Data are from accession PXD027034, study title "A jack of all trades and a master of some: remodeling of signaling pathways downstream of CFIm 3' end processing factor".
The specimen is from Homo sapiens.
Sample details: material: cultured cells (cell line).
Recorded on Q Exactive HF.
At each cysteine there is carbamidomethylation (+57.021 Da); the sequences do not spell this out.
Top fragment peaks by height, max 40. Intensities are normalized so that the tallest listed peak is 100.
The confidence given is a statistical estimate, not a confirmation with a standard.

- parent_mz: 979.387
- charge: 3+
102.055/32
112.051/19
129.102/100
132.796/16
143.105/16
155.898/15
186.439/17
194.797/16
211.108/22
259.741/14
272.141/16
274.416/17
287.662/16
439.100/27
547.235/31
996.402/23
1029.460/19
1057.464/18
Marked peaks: none made
Possible identities: no peptide assigned
Precursor neutral mass: 2935.139 Da